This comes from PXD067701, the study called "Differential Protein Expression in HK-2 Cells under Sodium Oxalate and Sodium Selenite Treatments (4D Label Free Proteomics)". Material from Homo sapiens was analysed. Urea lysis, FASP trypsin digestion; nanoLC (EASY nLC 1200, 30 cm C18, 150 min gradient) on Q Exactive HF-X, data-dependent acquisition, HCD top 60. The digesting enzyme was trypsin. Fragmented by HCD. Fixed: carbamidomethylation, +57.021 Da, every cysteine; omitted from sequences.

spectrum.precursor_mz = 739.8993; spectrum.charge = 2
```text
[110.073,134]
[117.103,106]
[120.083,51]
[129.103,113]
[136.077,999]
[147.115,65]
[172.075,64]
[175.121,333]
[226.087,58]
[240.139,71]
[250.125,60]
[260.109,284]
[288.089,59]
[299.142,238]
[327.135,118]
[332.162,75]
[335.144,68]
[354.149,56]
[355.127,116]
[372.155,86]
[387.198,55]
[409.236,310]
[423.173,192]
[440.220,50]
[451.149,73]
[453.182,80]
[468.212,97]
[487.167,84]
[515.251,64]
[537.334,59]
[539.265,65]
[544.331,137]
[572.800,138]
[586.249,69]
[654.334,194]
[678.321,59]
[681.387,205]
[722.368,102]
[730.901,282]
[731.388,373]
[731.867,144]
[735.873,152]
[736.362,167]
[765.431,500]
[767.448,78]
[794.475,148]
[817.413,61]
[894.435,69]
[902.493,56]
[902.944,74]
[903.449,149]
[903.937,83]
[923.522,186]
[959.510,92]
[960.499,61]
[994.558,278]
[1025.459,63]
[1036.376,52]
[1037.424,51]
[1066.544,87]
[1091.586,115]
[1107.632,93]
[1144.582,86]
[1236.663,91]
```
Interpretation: QNELAELHANLAR, 99%
Mods: none; Elemental formula: C62H103N21O21; Monoisotopic mass: 1477.7637 Da; Precursor error: +13.7 ppm; Bond coverage: 8 of 12; Protein: Nuclear mitotic apparatus protein 1 (NUMA1, Q14980); Peptide ends: one end was not made by the enzyme; Order not shown by the fragments: Q1-N2, A9-A12
Peak labels: imm(H) = 110.07; y1 = 175.12; b2-NH3 = 226.09; b3-H2O = 354.15; b3-NH3 = 355.13; b3 = 372.16; b4-NH3 = 468.21; y5 = 544.33; y6 = 681.39; parent-H2O++ = 730.90; parent-NH3++ = 731.39; y7 = 794.48; y8 = 923.52; y9 = 994.56; y10 = 1107.63; y11 = 1236.66